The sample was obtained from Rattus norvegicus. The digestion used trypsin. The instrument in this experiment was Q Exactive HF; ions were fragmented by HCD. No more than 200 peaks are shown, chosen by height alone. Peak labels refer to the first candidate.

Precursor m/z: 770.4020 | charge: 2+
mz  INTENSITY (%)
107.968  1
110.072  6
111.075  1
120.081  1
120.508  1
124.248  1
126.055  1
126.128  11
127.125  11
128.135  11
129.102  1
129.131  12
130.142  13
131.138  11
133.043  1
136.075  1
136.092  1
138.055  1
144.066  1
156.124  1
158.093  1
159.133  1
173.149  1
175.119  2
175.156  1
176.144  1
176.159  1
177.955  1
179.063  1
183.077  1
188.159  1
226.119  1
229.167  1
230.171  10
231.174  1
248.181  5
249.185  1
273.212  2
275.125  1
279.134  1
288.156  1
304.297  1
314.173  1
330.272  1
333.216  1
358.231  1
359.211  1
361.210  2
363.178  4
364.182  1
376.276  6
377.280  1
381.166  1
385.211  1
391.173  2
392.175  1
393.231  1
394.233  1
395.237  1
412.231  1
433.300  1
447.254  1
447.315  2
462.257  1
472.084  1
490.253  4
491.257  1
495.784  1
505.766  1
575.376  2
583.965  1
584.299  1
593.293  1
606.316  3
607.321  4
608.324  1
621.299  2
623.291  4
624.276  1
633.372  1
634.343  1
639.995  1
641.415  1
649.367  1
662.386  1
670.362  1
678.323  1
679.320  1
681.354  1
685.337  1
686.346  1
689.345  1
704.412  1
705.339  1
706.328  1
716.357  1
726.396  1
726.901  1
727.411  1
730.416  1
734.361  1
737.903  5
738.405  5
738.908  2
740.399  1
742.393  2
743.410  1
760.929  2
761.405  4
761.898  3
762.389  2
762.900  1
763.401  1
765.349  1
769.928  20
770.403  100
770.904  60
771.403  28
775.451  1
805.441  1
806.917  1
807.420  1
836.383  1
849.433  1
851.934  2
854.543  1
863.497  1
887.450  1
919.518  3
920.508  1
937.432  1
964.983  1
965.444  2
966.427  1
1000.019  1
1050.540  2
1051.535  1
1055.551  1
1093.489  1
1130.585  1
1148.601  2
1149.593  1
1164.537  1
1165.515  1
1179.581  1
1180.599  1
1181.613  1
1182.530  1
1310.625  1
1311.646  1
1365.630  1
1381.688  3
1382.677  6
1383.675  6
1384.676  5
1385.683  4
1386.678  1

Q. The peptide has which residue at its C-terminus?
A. It is lysine (K).

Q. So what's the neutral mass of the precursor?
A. Computed: 1538.789 Da. Method: (m/z − 1.00728) × 2.

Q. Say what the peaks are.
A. 376.276: y1, 447.315: y2, 575.376: y3, 704.412: y4, 775.451: y5, 919.518: y7, 1050.540: y8, 1179.581: y9, 361.210: b1, 490.253: b2, 621.299: b3, 678.323: b4, 765.349: b5, 836.383: b6, 965.444: b7, 1093.489: b8, 1164.537: b9, 333.216: a1, 462.257: a2, 593.293: a3, 937.432: a7, 761.405: parent-H2O^2, 770.403: parent^2, 230.171: intact tag, 126.128: tag reporter, 127.125: tag reporter, 128.135: tag reporter, 129.131: tag reporter, 130.142: tag reporter, 131.138: tag reporter, 231.174: intact tag+i, 377.280: y1+i, 491.257: b2+i, 770.904: parent^2+i, 771.403: parent^2+2i, 1051.535: y8+i

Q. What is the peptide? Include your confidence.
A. [TMT6plex]-MEMGSAEQAK[TMT6plex] (99%)

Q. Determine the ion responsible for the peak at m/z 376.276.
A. m/z 376.276 is labelled y1, which refers to the last residue (K), charge 1+.

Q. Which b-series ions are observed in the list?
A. b1, b2, b3, b4, b5, b6, b7, b8 and b9.

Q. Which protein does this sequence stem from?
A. Chromosome alignment-maintaining phosphoprotein 1 (Champ1, A6IWF8), residues 660 to 669.

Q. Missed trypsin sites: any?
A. No site was missed.